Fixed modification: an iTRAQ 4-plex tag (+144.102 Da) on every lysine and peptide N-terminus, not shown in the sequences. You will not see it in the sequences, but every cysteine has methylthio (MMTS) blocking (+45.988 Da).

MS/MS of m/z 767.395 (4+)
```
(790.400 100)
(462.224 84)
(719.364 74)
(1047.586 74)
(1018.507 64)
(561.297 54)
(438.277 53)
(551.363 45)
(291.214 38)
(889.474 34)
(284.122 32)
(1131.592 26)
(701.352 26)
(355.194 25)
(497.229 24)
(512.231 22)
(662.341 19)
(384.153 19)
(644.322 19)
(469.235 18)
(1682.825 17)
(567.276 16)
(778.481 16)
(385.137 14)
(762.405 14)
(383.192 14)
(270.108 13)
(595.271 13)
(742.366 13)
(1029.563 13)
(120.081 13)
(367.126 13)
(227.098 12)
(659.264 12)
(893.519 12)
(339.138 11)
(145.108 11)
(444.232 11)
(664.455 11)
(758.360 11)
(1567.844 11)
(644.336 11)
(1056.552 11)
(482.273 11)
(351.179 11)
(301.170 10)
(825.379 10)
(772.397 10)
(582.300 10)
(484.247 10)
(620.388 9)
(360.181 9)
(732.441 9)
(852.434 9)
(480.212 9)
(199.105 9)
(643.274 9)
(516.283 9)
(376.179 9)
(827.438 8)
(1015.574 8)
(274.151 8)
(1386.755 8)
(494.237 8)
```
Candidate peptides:
  TTDVTGAVELPEGVEMVM[Oxidation]PGDNILFK - 50%
  TTDVTGAVELPEGVEM[Oxidation]VMPGDNILFK - 50%
Localization is not certain.
Measured neutral mass: 3065.551 Da
Peak labels for the leading candidate:
  790.400 b7
  462.224 b3
  719.364 b6
  1047.586 y8
  1018.507 b9
  561.297 b4
  438.277 y2
  551.363 y3
  291.214 y1
  889.474 b8
  284.122 int PEG
  1131.592 b10
  701.352 b6-H2O
  497.229 int PGDNI
  512.231 int PEGVE
  662.341 b5
  778.481 y5
  762.405 a7
  383.192 int PEGV
  270.108 int PGD
  1029.563 y8-H2O
  120.081 imm(F)
  227.098 int PE
  893.519 y6
  145.108 intact tag
  664.455 y4
  644.336 b5-H2O
  772.397 b7-H2O
  199.105 int PE-CO
  643.274 int PEGVEM

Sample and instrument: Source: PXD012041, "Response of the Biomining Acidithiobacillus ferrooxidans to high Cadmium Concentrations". The biological source of the sample is Acidithiobacillus ferrooxidans ATCC 53993. The sample: strain: ATCC 53993; material: cells; itraq mix: control (114), adapted to 100 mM CdSO4 (115), 60 min shock in 75 mM CdSO4 (116). The proteins had been digested by trypsin. The measurements were made on TripleTOF 5600.